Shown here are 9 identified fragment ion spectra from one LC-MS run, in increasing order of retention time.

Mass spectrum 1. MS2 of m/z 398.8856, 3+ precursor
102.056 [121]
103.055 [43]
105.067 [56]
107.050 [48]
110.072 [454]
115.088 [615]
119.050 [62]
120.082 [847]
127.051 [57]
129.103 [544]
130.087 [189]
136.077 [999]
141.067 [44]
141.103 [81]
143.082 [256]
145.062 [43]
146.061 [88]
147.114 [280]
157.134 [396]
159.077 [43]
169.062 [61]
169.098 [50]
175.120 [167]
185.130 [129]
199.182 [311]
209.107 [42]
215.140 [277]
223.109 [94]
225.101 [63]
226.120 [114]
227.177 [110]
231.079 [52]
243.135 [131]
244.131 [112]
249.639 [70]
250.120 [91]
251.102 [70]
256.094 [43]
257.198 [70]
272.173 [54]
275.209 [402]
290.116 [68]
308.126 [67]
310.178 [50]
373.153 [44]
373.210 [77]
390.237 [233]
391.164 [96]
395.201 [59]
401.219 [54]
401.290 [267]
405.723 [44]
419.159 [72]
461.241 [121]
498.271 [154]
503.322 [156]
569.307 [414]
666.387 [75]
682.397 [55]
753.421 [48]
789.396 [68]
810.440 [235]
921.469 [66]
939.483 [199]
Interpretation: AAIEGSYIDKK, probability 99%
Elemental formula: C53H87N13O18; Theoretical neutral mass: 1193.6292 Da; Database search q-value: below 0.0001; From protein: Small ribosomal subunit protein uS17 (orf19.4149.1, A0A1D8PN83)
Marked peaks:
imm(E): 102.056
a2: 115.088
y1-H2O: 129.103
y1-NH3: 130.087
imm(Y): 136.077
b2: 143.082
y1: 147.114
y2-H2O: 257.198
y2: 275.209
internal-GSY-H2O: 290.116
internal-GSY: 308.126
y3-NH3: 373.210
y3: 390.237
y7 2+: 405.723
y8-H2O 2+: 461.241
y4: 503.322
y5: 666.387
y6: 753.421
y7: 810.440
y8-H2O: 921.469
y8: 939.483
Probable co-eluting peptide: IIAPPER, 2+, precursor 398.24. Ions: y1 175.120, b2 227.177, y3 401.219, y4 498.271, y5 569.307, y6 682.397

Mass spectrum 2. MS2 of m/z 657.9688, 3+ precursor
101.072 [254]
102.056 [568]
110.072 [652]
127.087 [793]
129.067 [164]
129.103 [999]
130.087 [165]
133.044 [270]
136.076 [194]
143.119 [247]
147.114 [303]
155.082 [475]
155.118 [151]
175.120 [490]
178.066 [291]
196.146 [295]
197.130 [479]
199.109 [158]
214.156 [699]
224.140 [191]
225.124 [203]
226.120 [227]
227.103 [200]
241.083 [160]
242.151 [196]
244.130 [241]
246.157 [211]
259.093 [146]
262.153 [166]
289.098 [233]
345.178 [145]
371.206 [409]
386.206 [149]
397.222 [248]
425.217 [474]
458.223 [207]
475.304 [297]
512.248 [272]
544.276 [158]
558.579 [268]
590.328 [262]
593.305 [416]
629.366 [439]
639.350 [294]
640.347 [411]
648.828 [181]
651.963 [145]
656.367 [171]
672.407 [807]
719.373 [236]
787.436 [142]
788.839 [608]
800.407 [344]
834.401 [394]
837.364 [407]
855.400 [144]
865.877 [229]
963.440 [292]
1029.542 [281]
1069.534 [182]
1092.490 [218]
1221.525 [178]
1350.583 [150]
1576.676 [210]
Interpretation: QLGPPEEEEEDEDTKAR, probability 99%
Elemental formula: C80H126N22O36; Theoretical neutral mass: 1970.8705 Da; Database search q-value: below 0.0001; From protein: ATP-binding cassette glutathione S-conjugate transporter (YCF1, A0A1D8PR42)
Marked peaks:
a1: 101.072
imm(E): 102.056
y1: 175.120
a2: 214.156
b2-H2O: 224.140
b2-NH3: 225.124
b2: 242.151
y2: 246.157
internal-DTK: 345.178
y4: 475.304
y14 3+: 558.579
y5: 590.328
precursor-H2O 3+: 651.963
y6: 719.373
y13 2+: 788.839
y7: 834.401
y14 2+: 837.364
y15 2+: 865.877
y8: 963.440
y9: 1092.490
y10: 1221.525
y11: 1350.583
y13: 1576.676

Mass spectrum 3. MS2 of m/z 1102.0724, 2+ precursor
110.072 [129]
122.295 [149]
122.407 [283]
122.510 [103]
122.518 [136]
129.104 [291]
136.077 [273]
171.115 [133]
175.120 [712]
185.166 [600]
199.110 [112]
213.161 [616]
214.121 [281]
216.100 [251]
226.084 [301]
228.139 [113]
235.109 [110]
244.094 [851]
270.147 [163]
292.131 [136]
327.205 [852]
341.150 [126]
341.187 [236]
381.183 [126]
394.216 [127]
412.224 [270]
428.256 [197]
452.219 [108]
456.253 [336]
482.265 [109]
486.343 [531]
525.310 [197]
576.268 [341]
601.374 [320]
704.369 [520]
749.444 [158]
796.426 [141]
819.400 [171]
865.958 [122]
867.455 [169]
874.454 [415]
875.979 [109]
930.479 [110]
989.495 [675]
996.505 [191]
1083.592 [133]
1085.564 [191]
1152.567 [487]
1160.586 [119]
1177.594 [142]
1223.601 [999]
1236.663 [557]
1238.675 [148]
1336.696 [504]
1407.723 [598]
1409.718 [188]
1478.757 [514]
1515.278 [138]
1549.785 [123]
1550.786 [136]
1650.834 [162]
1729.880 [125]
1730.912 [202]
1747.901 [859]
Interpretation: IVNEPTAAAIAYGLDKGDQEK, probability 99%
Elemental formula: C96H155N25O34; Theoretical neutral mass: 2202.1168 Da; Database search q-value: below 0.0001; From protein: Endoplasmic reticulum chaperone BIP (KAR2, A0A1D8PG96)
Marked peaks:
y1-H2O: 129.104
imm(Y): 136.077
internal-GL: 171.115
a2: 185.166
internal-PT: 199.110
b2: 213.161
internal-VN: 214.121
internal-NE-CO: 216.100
internal-NE-H2O: 226.084
internal-AY: 235.109
internal-NE: 244.094
internal-PTA: 270.147
internal-AYG: 292.131
b3: 327.205
internal-NEP: 341.150
internal-PTAA: 341.187
internal-PTAAA: 412.224
a4: 428.256
b4: 456.253
internal-PTAAAI: 525.310
y5: 576.268
y6: 704.369
b8: 796.426
y7: 819.400
b9: 867.455
y17 2+: 874.454
y18-NH3 2+: 930.479
y9: 989.495
y10: 1152.567
y11: 1223.601
y12: 1336.696
y13: 1407.723
y14: 1478.757
y15: 1549.785
y15 M+1: 1550.786
y16: 1650.834
y17-H2O: 1729.880
y17: 1747.901

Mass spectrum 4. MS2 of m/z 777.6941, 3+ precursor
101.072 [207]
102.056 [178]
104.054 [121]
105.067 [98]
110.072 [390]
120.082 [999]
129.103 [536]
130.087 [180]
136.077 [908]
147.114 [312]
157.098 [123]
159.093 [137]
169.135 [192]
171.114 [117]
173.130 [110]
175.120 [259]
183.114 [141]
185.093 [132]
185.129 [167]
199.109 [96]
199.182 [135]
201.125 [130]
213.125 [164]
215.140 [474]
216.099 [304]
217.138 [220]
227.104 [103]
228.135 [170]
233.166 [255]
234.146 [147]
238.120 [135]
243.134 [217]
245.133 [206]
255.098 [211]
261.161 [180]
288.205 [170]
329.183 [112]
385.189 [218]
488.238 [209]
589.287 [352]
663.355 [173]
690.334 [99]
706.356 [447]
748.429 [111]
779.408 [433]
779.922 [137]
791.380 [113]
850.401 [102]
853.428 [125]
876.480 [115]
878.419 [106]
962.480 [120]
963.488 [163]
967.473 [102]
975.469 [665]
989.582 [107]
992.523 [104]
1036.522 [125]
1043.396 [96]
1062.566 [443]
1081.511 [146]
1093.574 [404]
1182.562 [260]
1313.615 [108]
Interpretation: SGYTGEDGFELSIPSTTPEESK, probability 90%
Elemental formula: C100H151N23O41; Theoretical neutral mass: 2330.0438 Da; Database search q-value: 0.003; From protein: Aminomethyltransferase (GCV1, A0A1D8PPW9)
Marked peaks:
imm(E): 102.056
imm(F): 120.082
y1-H2O: 129.103
y1-NH3: 130.087
imm(Y): 136.077
y1: 147.114
y2: 234.146
y9 2+: 488.238
y5: 589.287
y6: 690.334
y7: 791.380
y8: 878.419
y9: 975.469
b10: 1043.396

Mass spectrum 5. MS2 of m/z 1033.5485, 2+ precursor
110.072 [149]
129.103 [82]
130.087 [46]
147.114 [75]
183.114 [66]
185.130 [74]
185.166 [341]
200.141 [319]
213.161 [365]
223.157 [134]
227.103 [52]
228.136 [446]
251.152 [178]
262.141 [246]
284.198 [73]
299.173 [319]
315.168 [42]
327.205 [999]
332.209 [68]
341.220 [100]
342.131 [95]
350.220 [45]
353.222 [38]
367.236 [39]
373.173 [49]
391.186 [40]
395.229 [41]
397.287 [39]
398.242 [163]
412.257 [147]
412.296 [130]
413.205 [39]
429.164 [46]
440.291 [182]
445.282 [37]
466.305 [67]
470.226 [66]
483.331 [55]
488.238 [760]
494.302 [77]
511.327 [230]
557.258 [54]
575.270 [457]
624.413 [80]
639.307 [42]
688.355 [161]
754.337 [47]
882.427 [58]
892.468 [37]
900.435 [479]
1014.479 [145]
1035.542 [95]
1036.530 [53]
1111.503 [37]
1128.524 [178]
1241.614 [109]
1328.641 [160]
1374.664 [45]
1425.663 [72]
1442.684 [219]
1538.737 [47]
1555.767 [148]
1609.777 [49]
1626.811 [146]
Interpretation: VINIALNSLNNPDLSPEDK, probability 99%
Elemental formula: C89H148N24O32; Theoretical neutral mass: 2065.0691 Da; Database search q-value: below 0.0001; From protein: V-type proton ATPase subunit (VMA6, A0A1D8PKX3)
Marked peaks:
y1-H2O: 129.103
y1-NH3: 130.087
y1: 147.114
internal-IA: 185.130
a2: 185.166
internal-IN-CO: 200.141
b2: 213.161
internal-PE: 227.103
internal-IN: 228.136
y2: 262.141
internal-NIA: 299.173
internal-LNS: 315.168
b3: 327.205
internal-INI: 341.220
internal-PED: 342.131
y3-H2O: 373.173
y3: 391.186
internal-INIA: 412.257
a4: 412.296
internal-PDLS: 413.205
internal-SPED: 429.164
b4: 440.291
y4-H2O: 470.226
a5: 483.331
y4: 488.238
b5-NH3: 494.302
b5: 511.327
y5-H2O: 557.258
y5: 575.270
b6: 624.413
internal-PDLSPE: 639.307
y6: 688.355
y8-H2O: 882.427
y8: 900.435
y9: 1014.479
y10-NH3: 1111.503
y10: 1128.524
y11: 1241.614
y12: 1328.641
y13-NH3: 1425.663
y13: 1442.684
y14-NH3: 1538.737
y14: 1555.767
y15-NH3: 1609.777
y15: 1626.811

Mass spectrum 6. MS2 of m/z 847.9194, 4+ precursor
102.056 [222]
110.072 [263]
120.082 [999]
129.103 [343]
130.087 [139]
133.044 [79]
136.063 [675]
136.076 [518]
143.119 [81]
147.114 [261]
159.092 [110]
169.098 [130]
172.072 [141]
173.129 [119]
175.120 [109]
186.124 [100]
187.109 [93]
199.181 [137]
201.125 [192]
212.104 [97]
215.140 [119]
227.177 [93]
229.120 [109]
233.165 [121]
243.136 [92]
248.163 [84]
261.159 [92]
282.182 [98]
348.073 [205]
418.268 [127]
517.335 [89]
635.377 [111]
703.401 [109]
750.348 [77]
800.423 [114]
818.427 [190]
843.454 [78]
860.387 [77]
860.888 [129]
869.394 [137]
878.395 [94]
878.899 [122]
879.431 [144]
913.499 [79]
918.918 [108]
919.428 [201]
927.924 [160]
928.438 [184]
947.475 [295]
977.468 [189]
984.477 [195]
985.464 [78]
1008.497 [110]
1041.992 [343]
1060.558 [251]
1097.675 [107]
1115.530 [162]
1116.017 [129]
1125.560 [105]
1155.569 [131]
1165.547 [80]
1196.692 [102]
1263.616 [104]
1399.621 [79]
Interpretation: TVYVEHDIDGTHADTTVVEFVIEDGEVGLTK, probability 90%
Elemental formula: C149H230N36O54; Theoretical neutral mass: 3387.6358 Da; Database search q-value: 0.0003; From protein: Elongation factor 3 (CEF3, P25997)
Marked peaks:
imm(E): 102.056
imm(H): 110.072
imm(F): 120.082
y1-H2O: 129.103
y1-NH3: 130.087
imm(Y): 136.076
y1: 147.114
a2: 173.129
b2: 201.125
internal-LT: 215.140
internal-VE: 229.120
internal-IE: 243.136
y2: 248.163
y4: 418.268
y5: 517.335
y7: 703.401
y8-H2O: 800.423
y8: 818.427
b16-H2O 2+: 869.394
b16 2+: 878.395
b16 2+ M+1: 878.899
b17-H2O 2+: 918.918
b17-H2O 2+ M+1: 919.428
b17 2+: 927.924
y9: 947.475
b18 2+: 977.468
b19 2+: 1041.992
y10: 1060.558
b20 2+: 1115.530

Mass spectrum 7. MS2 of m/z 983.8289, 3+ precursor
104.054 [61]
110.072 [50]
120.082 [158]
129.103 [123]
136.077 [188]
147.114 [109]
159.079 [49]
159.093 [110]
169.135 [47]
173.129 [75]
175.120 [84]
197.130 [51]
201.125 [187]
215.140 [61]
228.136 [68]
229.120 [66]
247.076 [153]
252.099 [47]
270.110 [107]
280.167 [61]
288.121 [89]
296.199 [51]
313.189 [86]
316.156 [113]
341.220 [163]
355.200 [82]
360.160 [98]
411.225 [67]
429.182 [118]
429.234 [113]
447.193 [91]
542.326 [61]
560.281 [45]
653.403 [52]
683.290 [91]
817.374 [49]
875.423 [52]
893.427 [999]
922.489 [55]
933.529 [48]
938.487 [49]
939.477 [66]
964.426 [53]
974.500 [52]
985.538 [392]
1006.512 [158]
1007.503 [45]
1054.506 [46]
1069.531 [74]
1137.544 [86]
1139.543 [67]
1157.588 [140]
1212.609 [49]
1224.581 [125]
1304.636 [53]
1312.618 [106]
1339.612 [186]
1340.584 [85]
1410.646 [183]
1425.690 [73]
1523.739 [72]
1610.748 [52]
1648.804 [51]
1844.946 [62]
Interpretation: EGTIWEGAVYPVTLEFPDEYPSKPPK, probability 90%
Elemental formula: C139H201N29O42; Theoretical neutral mass: 2948.4484 Da; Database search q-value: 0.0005; From protein: SUMO-conjugating enzyme UBC9 (UBC9, Q5A339)
Marked peaks:
imm(F): 120.082
y1-H2O: 129.103
imm(Y): 136.077
y1: 147.114
a2: 159.079
imm(W): 159.093
b3-H2O: 270.110
b3: 288.121
y3: 341.220
y6: 653.403
y16 2+: 922.489
y10: 1157.588

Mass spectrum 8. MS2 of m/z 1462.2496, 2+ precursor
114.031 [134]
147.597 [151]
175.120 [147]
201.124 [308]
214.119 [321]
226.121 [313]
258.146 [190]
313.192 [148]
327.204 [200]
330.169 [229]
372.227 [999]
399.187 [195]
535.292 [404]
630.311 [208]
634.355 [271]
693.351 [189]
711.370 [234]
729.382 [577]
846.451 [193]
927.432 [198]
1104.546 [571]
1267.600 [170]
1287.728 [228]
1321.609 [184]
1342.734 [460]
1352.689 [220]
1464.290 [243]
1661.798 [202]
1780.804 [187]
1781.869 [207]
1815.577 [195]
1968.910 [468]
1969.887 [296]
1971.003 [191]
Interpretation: TVESVNVIISTYC[Carbamidomethyl]DPVLGDVQVYPQK, probability 90%
Elemental formula: C130H207N31O43S; Theoretical neutral mass: 2922.4685 Da; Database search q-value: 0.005; From protein: Elongation factor 2 (EFT2, Q5A0M4)
Marked peaks:
b2: 201.124
internal-VN: 214.119
internal-PQ: 226.121
y2-NH3: 258.146
internal-NVI: 327.204
b3: 330.169
y3: 372.227
b4-H2O: 399.187
y4: 535.292
b6: 630.311
y5: 634.355
b7-H2O: 711.370
b7: 729.382
y12: 1342.734
b15-NH3: 1661.798
y17: 1968.910

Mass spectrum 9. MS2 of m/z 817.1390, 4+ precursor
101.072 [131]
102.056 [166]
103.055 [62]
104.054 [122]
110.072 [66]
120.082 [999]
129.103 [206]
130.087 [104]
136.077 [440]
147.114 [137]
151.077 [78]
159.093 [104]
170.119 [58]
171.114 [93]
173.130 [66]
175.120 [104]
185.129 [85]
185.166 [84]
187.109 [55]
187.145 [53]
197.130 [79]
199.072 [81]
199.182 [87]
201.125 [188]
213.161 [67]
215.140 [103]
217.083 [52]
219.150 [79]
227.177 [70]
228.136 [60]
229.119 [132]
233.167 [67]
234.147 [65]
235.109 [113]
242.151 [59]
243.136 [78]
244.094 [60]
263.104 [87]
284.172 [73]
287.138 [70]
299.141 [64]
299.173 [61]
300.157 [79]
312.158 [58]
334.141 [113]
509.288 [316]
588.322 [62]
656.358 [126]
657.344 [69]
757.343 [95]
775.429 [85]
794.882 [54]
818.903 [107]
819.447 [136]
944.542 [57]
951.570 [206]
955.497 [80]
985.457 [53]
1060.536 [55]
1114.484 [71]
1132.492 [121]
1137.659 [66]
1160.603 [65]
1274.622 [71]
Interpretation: LGLSGGGDMAGSEIADFVENADGFAEVFPQHK, probability 90%
Elemental formula: C143H213N37O49S; Theoretical neutral mass: 3264.5034 Da; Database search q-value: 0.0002; From protein: P-type H(+)-exporting transporter (FOB64_000694, A0A8H6C633)
Marked peaks:
imm(Q): 101.072
imm(E): 102.056
imm(M): 104.054
imm(H): 110.072
imm(F): 120.082
y1-H2O: 129.103
y1-NH3: 130.087
y1: 147.114
b2: 171.114
internal-ADG: 244.094
y2: 284.172
internal-IAD: 300.157
internal-ADF: 334.141
y4: 509.288
y5: 656.358
y14 2+: 794.882
y8: 955.497
b12-H2O: 985.457
b13-H2O: 1114.484
b13: 1132.492
y11: 1274.622

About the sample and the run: Organism: Candida albicans. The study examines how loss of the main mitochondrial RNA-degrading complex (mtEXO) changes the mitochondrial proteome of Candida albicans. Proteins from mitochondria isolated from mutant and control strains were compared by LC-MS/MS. Recorded for this sample: material: isolated mitochondria; extract: FASP trypsin digest. enzyme=trypsin. Instrument: LTQ Orbitrap Elite; fragmentation: HCD.